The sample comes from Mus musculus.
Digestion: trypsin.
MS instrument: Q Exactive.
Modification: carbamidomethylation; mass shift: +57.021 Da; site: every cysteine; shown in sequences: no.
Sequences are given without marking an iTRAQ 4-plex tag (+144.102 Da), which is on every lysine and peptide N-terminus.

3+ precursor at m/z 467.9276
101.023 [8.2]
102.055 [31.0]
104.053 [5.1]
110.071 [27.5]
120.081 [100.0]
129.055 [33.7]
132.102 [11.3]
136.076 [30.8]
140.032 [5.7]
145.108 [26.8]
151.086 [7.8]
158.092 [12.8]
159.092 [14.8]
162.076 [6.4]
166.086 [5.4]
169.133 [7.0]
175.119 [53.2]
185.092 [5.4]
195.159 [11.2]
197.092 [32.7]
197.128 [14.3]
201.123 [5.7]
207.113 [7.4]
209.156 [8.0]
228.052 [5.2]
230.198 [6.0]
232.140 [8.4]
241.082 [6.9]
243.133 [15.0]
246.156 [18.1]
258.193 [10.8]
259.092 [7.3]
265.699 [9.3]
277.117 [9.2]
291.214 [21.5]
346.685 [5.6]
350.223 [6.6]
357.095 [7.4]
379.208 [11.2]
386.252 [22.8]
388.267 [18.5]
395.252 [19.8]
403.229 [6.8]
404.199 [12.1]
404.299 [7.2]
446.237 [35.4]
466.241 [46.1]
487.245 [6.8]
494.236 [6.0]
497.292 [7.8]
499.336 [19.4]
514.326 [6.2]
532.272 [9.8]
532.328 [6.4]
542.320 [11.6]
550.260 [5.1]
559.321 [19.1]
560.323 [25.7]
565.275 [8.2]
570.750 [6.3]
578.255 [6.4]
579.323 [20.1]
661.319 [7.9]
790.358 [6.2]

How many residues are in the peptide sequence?
The peptide is 10 residues long.

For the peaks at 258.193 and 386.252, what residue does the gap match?
It works out to 128.059, which fits glutamine (Q) (residue mass 128.059).

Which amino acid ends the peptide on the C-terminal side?
R, arginine.

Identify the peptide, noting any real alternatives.
1. IQLLEEELDR, 0.99

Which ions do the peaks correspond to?
m/z 175.119: y1
m/z 403.229: y3
m/z 532.272: y4
m/z 661.319: y5
m/z 790.358: y6
m/z 258.193: b1
m/z 386.252: b2
m/z 499.336: b3
m/z 158.092: y1-NH3
m/z 230.198: a1
m/z 102.055: imm(E)
m/z 145.108: whole tag